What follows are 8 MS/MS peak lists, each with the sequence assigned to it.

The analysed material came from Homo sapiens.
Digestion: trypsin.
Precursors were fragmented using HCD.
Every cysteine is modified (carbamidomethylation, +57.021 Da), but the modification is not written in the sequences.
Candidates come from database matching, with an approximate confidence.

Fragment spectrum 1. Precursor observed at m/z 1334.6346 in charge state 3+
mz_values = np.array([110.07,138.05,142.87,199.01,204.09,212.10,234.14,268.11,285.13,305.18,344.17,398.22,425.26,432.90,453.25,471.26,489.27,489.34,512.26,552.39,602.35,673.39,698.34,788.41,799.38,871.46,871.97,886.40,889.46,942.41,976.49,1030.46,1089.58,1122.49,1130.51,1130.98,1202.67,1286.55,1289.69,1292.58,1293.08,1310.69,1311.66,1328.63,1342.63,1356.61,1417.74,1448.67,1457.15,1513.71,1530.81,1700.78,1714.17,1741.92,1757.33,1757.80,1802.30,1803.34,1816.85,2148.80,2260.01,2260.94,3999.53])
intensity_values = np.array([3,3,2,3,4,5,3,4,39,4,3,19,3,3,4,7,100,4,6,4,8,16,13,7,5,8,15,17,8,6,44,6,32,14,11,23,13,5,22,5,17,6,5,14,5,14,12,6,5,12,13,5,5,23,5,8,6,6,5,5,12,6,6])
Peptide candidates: {"FHINWEDNTEKLEDAESSN[+0.9840]PNLQSLLSTDALPSASK": "98%"}
Chemical formula: C172H265N45O65 | Share of listed intensity explained: 80% | From protein: Histone chaperone ASF1A (ASF1A, Q9Y294) | Taxon: Homo sapiens | Order taken from the database: F1-H2, E6-D7, N8-E10, K11-D14, A15-N19, P20-N21, P32-S33, S35-K36
Explained peaks: 110.07 -> immonium H, 212.10 -> internal PN, 234.14 -> y2, 285.13 -> b2, 305.18 -> y3, 398.22 -> b3, 453.25 -> internal PNLQ, 471.26 -> y5-H2O, 489.27 -> y5, 512.26 -> b4, 602.35 -> y6, 673.39 -> y7, 698.34 -> b5, 788.41 -> y8, 871.46 -> y17^2, 871.97 -> y17^2 M+1, 886.40 -> b14^2, 889.46 -> y9, 942.41 -> b7, 976.49 -> y10, 1089.58 -> y11, 1122.49 -> b19-NH3^2, 1130.98 -> b19^2, 1202.67 -> y12, 1286.55 -> b10, 1289.69 -> y13, 1293.08 -> b22^2, 1328.63 -> p-H2O^3, 1417.74 -> y14, 1448.67 -> b25-NH3^2, 1457.15 -> b25^2, 1513.71 -> b26^2, 1530.81 -> y15, 1700.78 -> b30^2, 1741.92 -> y17, 1757.33 -> b31^2, 2260.94 -> b19

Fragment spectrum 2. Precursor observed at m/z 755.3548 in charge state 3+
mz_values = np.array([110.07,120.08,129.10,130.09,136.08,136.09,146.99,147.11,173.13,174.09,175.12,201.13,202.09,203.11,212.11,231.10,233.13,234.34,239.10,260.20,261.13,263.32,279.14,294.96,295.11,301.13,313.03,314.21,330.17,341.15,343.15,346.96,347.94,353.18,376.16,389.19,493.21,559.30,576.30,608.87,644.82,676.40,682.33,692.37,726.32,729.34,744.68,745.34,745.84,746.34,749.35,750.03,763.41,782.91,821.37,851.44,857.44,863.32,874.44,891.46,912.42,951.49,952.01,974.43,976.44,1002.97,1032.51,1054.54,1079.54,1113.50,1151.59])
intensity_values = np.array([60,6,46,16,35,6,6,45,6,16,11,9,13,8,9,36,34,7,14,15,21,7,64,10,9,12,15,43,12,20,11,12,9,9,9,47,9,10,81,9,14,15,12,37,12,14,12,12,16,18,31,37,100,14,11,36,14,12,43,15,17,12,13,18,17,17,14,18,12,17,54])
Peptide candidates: {"N[+0.9840]SCSLHYIHPYQPNEYLK": "95%"}
Chemical formula: C102H146N26O31S | Share of listed intensity explained: 58% | From protein: Copine-4 (CPNE4, Q96A23) | Taxon: Homo sapiens | Order taken from the database: N1-C3, S4-L5, Y7-I8, P13-Y16
Explained peaks: 110.07 -> immonium H, 129.10 -> y1-H2O, 130.09 -> y1-NH3, 136.08 -> immonium Y, 147.11 -> y1, 173.13 -> internal SL-CO, 201.13 -> internal SL, 212.11 -> internal PN, 233.13 -> internal PY-CO, 260.20 -> y2, 261.13 -> internal PY, 301.13 -> internal HY, 341.15 -> internal PNE, 389.19 -> internal PYQ, 576.30 -> y9^2, 692.37 -> y11-H2O^2, 749.35 -> p-H2O^3, 763.41 -> y6, 782.91 -> y12^2, 851.44 -> y13^2, 874.44 -> y7-NH3, 891.46 -> y7, 912.42 -> b15-H2O^2, 951.49 -> y15^2, 976.44 -> b8, 1054.54 -> y8, 1113.50 -> b9, 1151.59 -> y9

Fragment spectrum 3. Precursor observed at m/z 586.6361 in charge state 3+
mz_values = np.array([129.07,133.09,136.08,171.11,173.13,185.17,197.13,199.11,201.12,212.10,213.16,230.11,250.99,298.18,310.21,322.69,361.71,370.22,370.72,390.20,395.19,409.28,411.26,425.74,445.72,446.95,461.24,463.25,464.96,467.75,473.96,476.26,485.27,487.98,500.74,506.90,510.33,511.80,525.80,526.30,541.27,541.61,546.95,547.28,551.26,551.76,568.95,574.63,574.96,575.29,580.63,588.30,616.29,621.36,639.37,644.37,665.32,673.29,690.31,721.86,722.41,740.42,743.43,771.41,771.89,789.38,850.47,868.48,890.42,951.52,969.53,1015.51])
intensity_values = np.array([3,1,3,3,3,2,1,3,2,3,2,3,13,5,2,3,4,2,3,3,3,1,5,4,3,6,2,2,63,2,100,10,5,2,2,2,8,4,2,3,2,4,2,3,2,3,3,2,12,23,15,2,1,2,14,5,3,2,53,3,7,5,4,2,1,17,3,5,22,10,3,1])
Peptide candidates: {"TPVLVETQTVDNANEK": "99%"}
Chemical formula: C74H124N20O29 | Share of listed intensity explained: 43% | From protein: IQ domain-containing protein F1 (IQCF1, Q8N6M8) | Taxon: Homo sapiens | Order taken from the database: T1-P2, D11-N12, N14-K16
Explained peaks: 171.11 -> a2, 173.13 -> internal TV-CO, 185.17 -> internal VL-CO, 197.13 -> internal PV, 199.11 -> b2, 201.12 -> internal TV, 212.10 -> internal TQ-H2O, 213.16 -> internal VL, 230.11 -> internal TQ, 298.18 -> b3, 310.21 -> internal PVL, 390.20 -> y3, 395.19 -> y7^2, 409.28 -> internal PVLV, 411.26 -> b4, 445.72 -> y8^2, 461.24 -> y4, 500.74 -> y9-H2O^2, 510.33 -> b5, 551.26 -> y10-H2O^2, 551.76 -> y10-H2O^2 M+1, 580.63 -> p-H2O^3, 621.36 -> b6-H2O, 639.37 -> b6, 665.32 -> y12-H2O^2, 673.29 -> y6-NH3, 690.31 -> y6, 721.86 -> y13-H2O^2, 722.41 -> b7-H2O, 740.42 -> b7, 771.89 -> y14-NH3^2, 789.38 -> y7, 850.47 -> b8-H2O, 868.48 -> b8, 890.42 -> y8, 951.52 -> b9-H2O, 969.53 -> b9

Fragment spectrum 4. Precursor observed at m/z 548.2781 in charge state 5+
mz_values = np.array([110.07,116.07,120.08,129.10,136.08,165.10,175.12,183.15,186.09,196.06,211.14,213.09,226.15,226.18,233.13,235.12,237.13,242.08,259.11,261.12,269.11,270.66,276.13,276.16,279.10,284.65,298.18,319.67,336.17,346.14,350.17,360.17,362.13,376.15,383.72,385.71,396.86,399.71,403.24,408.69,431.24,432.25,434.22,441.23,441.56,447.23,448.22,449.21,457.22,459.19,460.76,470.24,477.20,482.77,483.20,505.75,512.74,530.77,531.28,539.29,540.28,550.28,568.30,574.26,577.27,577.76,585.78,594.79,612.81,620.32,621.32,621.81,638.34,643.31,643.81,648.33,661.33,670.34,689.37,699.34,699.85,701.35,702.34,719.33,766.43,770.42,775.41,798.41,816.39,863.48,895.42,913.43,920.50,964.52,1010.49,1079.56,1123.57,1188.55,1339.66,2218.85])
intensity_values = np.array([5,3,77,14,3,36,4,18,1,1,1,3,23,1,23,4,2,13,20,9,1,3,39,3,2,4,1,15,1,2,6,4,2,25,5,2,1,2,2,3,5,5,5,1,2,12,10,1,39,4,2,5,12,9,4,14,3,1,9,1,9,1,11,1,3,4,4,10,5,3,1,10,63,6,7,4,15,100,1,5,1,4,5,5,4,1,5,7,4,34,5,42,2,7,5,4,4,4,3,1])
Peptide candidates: {"FQPPHVHMVDPIPYDTPKPAGHTR": "99%"}
Chemical formula: C125H185N35O33S | Share of listed intensity explained: 71% | From protein: Metallophosphoesterase MPPED2 (MPPED2, Q15777) | Taxon: Homo sapiens | Order taken from the database: F1-Q2, H5-D10, P19-H22
Explained peaks: 110.07 -> immonium H, 120.08 -> immonium F, 136.08 -> immonium Y, 175.12 -> y1, 183.15 -> internal PI-CO, 211.14 -> internal PI, 213.09 -> internal DP, 226.15 -> internal PK, 233.13 -> internal PY-CO, 235.12 -> internal PH, 237.13 -> internal HV, 259.11 -> b2-NH3, 261.12 -> internal PY, 269.11 -> internal HM, 276.13 -> b2, 276.16 -> y2, 279.10 -> internal YD, 319.67 -> y6^2, 346.14 -> internal MVD, 376.15 -> internal PYD, 383.72 -> y7^2, 396.86 -> b10^3, 431.24 -> internal PPHV, 432.25 -> y8^2, 447.23 -> y12^3, 470.24 -> b4, 477.20 -> internal PYDT, 482.77 -> y9^2, 483.20 -> internal HMVD, 531.28 -> y10-H2O^2, 540.28 -> y10^2, 568.30 -> internal PPHVH, 585.78 -> b10-H2O^2, 594.79 -> b10^2, 612.81 -> y11-H2O^2, 620.32 -> y6-H2O, 621.32 -> y6-NH3, 621.81 -> y11^2, 638.34 -> y6, 643.31 -> b11^2, 643.81 -> b11^2 M+1, 661.33 -> y12-H2O^2, 670.34 -> y12^2, 699.34 -> internal PPHVHM, 699.85 -> b12^2, 701.35 -> internal PHVHMV, 702.34 -> internal PYDTPK, 766.43 -> y7, 775.41 -> y14^2, 863.48 -> y8, 964.52 -> y9, 1079.56 -> y10, 1188.55 -> b10, 1339.66 -> y12

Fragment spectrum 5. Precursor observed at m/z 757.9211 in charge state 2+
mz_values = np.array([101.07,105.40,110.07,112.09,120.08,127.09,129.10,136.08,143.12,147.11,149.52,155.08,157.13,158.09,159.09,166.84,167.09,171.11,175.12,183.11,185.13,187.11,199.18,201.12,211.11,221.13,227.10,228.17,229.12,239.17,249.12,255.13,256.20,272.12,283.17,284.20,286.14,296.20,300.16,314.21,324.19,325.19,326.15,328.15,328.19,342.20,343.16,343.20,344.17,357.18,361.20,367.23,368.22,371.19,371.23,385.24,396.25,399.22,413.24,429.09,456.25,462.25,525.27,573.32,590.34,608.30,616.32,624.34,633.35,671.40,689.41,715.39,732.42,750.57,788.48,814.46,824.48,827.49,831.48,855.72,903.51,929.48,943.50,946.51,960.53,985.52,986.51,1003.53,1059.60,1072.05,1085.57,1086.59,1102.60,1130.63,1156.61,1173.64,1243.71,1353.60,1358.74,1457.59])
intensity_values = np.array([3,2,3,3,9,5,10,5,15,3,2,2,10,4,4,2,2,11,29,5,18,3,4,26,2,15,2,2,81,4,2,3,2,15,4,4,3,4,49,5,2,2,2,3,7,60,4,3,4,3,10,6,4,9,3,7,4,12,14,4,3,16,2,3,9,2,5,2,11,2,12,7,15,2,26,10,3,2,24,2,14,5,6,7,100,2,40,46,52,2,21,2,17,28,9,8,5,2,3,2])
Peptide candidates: {"IDLAVGDVVK[+43.0058]TWR": "99%"}
Chemical formula: C68H111N19O20 | Share of listed intensity explained: 60% | From protein: Fermitin family homolog 3 (FERMT3, Q86UX7) | Taxon: Homo sapiens | Order taken from the database: I1-D2
Explained peaks: 112.09 -> immonium R-NH3, 143.12 -> internal AV-CO, 157.13 -> internal LA-CO, 158.09 -> y1-NH3, 159.09 -> immonium W, 171.11 -> internal AV, 175.12 -> y1, 185.13 -> internal LA, 201.12 -> a2, 211.11 -> b2-H2O, 229.12 -> b2, 272.12 -> internal VGD, 284.20 -> internal LAV, 300.16 -> internal DLA, 314.21 -> a3, 324.19 -> b3-H2O, 342.20 -> b3, 343.16 -> internal AVGD, 344.17 -> y2-NH3, 361.20 -> y2, 371.19 -> internal VGDV, 385.24 -> a4, 399.22 -> internal DLAV, 413.24 -> b4, 462.25 -> y3, 616.32 -> y4-NH3, 633.35 -> y4, 715.39 -> y5-NH3, 732.42 -> y5, 814.46 -> y6-NH3, 831.48 -> y6, 929.48 -> y7-NH3, 946.51 -> y7, 985.52 -> y8-H2O, 986.51 -> y8-NH3, 1003.53 -> y8, 1085.57 -> y9-NH3, 1102.60 -> y9, 1156.61 -> y10-NH3, 1173.64 -> y10

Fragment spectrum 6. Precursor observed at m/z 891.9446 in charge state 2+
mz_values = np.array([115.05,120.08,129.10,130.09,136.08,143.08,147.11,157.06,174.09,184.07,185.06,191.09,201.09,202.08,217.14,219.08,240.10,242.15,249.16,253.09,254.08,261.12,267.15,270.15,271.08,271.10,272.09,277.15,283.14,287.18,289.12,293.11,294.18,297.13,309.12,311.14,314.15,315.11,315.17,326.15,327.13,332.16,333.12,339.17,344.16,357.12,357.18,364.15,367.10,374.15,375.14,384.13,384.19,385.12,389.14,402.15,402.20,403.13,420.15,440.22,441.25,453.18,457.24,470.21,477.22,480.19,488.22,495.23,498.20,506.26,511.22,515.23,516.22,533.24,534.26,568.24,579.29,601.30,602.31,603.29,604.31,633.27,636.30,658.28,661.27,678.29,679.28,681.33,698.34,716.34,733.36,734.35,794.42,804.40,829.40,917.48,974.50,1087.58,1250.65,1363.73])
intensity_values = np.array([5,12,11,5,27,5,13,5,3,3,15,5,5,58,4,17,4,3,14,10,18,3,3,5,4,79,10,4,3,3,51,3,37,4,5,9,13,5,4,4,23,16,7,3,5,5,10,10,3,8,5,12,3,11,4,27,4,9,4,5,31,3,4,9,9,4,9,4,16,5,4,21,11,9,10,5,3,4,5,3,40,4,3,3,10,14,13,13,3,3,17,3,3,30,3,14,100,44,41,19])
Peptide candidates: {"SNSMLYIGIAEYFFK": "99%"}
Chemical formula: C85H123N17O23S | Share of listed intensity explained: 70% | From protein: BPI fold-containing family C protein (BPIFC, Q8NFQ6) | Taxon: Homo sapiens | Order taken from the database: S1-N2
Explained peaks: 120.08 -> immonium F, 129.10 -> y1-H2O, 130.09 -> y1-NH3, 136.08 -> immonium Y, 147.11 -> y1, 174.09 -> a2, 184.07 -> b2-H2O, 185.06 -> b2-NH3, 191.09 -> internal SM-CO, 201.09 -> internal AE, 202.08 -> b2, 219.08 -> internal SM, 242.15 -> internal GIA, 261.12 -> a3, 271.10 -> b3-H2O, 272.09 -> b3-NH3, 277.15 -> y2-NH3, 283.14 -> internal YF-CO, 289.12 -> b3, 293.11 -> internal EY, 294.18 -> y2, 311.14 -> internal YF, 314.15 -> internal SML-H2O, 332.16 -> internal SML, 364.15 -> internal AEY, 402.15 -> b4-H2O, 403.13 -> b4-NH3, 420.15 -> b4, 441.25 -> y3, 495.23 -> internal SMLY, 511.22 -> internal AEYF, 515.23 -> b5-H2O, 533.24 -> b5, 604.31 -> y4, 678.29 -> b6-H2O, 679.28 -> b6-NH3, 733.36 -> y5, 804.40 -> y6, 917.48 -> y7, 974.50 -> y8, 1087.58 -> y9, 1250.65 -> y10, 1363.73 -> y11

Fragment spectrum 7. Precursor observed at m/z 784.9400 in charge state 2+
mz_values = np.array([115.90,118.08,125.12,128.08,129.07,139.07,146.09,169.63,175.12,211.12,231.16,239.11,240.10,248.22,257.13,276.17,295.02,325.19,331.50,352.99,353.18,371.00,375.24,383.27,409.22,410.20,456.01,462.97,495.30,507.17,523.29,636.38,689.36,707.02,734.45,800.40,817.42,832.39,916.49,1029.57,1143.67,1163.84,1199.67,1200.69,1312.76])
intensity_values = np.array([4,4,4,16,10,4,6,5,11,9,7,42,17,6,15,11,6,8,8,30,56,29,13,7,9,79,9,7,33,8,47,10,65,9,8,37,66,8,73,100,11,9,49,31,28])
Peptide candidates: {"QQLGILVQGQEVTR": "90%"}
Chemical formula: C67H117N21O22 | Share of listed intensity explained: 73% | From protein: Probable ATP-dependent RNA helicase DDX59 (DDX59, Q5T1V6) | Taxon: Homo sapiens | Order taken from the database: G4-I5, G9-E11
Explained peaks: 175.12 -> y1, 239.11 -> b2-H2O, 240.10 -> b2-NH3, 257.13 -> b2, 276.17 -> y2, 353.18 -> b3-NH3, 375.24 -> y3, 383.27 -> internal GILV, 409.22 -> b4-H2O, 410.20 -> b4-NH3, 523.29 -> b5-NH3, 636.38 -> b6-NH3, 689.36 -> y6, 734.45 -> b7-H2O, 800.40 -> y7-NH3, 817.42 -> y7, 916.49 -> y8, 1029.57 -> y9, 1199.67 -> y11, 1312.76 -> y12

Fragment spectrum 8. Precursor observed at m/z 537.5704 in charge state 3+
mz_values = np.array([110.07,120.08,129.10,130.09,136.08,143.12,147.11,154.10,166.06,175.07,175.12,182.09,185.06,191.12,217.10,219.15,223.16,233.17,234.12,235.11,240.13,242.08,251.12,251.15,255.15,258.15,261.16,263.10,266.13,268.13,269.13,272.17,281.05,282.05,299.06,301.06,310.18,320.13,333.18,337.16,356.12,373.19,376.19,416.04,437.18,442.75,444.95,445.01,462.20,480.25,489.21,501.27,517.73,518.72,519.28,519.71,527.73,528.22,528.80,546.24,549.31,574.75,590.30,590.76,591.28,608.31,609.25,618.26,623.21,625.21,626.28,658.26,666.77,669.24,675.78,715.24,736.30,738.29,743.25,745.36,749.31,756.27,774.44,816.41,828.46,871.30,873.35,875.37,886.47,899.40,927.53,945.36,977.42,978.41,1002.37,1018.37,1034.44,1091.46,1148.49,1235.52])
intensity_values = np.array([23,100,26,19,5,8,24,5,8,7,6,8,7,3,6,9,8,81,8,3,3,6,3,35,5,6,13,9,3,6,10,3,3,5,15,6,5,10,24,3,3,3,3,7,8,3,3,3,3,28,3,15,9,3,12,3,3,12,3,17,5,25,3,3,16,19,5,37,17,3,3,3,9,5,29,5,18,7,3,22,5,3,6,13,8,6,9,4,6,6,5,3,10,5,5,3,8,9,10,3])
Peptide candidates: {"IFDSGGGCAHQ[+0.9840]FGEK": "99%"}
Chemical formula: C69H99N19O24S | Share of listed intensity explained: 53% | From protein: E3 ubiquitin-protein ligase NHLRC1 (NHLRC1, Q6VVB1) | Taxon: Homo sapiens | Order taken from the database: C8-Q11, G13-E14
Explained peaks: 110.07 -> immonium H, 120.08 -> immonium F, 129.10 -> y1-H2O, 130.09 -> y1-NH3, 147.11 -> y1, 233.17 -> a2, 235.11 -> internal FD-CO, 258.15 -> y2-H2O, 261.16 -> b2, 263.10 -> internal FD, 333.18 -> y3, 376.19 -> b3, 480.25 -> y4, 489.21 -> y8^2, 517.73 -> y9^2, 546.24 -> y10^2, 574.75 -> y11^2, 591.28 -> y5-H2O, 609.25 -> y12-H2O^2, 618.26 -> y12^2, 666.77 -> y13-H2O^2, 675.78 -> y13^2, 749.31 -> y14^2, 977.42 -> y8, 1034.44 -> y9, 1091.46 -> y10, 1148.49 -> y11, 1235.52 -> y12